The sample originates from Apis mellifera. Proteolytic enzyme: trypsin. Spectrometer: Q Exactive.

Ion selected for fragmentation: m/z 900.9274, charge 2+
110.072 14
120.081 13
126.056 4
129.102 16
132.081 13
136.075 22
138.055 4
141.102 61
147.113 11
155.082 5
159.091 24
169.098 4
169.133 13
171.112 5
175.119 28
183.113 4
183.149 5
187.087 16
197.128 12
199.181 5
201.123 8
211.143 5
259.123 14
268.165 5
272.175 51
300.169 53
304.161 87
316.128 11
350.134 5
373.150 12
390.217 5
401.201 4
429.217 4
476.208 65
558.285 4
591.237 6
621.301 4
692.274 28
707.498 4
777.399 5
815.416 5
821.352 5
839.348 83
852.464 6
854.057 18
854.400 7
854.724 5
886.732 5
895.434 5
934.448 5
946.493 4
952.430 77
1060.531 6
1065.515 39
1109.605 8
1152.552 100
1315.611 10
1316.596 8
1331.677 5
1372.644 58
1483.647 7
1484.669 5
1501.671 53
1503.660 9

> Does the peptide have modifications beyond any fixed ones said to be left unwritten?
None to report.

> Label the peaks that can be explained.
175.119  y1
304.161  y2
476.208  y4
591.237  y5
692.274  y6
839.348  y7
952.430  y8
1065.515  y9
1152.552  y10
1315.611  y11
1372.644  y12
1501.671  y13
300.169  b2
429.217  b3
821.352  y7-H2O
1483.647  y13-H2O
1484.669  y13-NH3
272.175  a2
183.113  internal-SL-H2O
201.123  internal-SL
316.128  internal-WE
350.134  internal-EGY
373.150  internal-WEG
120.081  immonium F
136.075  immonium Y
159.091  immonium W

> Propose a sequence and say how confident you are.
* LWEGYSLLFTDGDER: 99%

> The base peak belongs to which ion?
The annotation at m/z 1152.552 is y10, which stands for the last 10 residues (SLLFTDGDER), charge 1+.